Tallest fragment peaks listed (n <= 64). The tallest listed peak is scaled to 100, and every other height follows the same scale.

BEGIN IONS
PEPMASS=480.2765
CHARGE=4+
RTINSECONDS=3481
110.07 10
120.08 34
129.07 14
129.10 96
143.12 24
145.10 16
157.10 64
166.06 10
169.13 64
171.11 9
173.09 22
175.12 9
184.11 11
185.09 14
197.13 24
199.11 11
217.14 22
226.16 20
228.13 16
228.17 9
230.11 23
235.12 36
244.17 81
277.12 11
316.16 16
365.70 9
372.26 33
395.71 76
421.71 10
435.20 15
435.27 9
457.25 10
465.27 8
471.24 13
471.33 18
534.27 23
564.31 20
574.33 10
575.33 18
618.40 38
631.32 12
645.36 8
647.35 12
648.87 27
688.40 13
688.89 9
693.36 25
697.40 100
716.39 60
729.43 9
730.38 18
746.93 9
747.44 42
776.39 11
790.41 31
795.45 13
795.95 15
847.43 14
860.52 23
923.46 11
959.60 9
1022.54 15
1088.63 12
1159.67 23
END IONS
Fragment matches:
- 244.17: y2 +PK
- 372.26: y3 +K
- 471.33: y4 +V
- 618.40: y5 +F
- 747.44: y6 +E
- 860.52: y7 +L
- 959.60: y8 +V
- 1088.63: y9 +E
- 1159.67: y10 +A
- 648.87: y11^2+ +H
- 697.40: y12^2+ +P
- 465.27: y12^3+
- 746.93: y13^2+ +V
- 795.45: y14^2+ +P
- 157.10: b2 +VG
- 228.13: b3 +A
- 226.16: y2-H2O
- 729.43: y6-H2O
- 471.24: b10-H2O^2+
- 129.10: a2
- 129.07: internal GA
- 145.10: internal AT-CO
- 169.13: internal PV-CO
- 171.11: internal TP-CO
- 173.09: internal AT
- 197.13: internal PV
- 199.11: internal TP
- 228.17: internal VK
- 230.11: internal GAT
- 235.12: internal PH
- 277.12: internal EF
- 435.20: internal PHAE
- 534.27: internal PHAEV
- 631.32: internal PVPHAE
- 647.35: internal PHAEVL
- 110.07: H immonium
- 120.08: F immonium
- 795.95: y14^2+ iso1
First choice: VGATPVPHAEVLEFVKPK, 99%
Molecular formula: C90H144N22O24; Theoretical neutral mass: 1917.0724 Da; Precursor mass error: +2.3 ppm; Explained intensity: 68%; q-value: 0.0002; Measured neutral mass: 1917.077 Da

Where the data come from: The sample was digested using trypsin. The peptide ions were fragmented by HCD; the mass spectrometer was Orbitrap Exploris 480.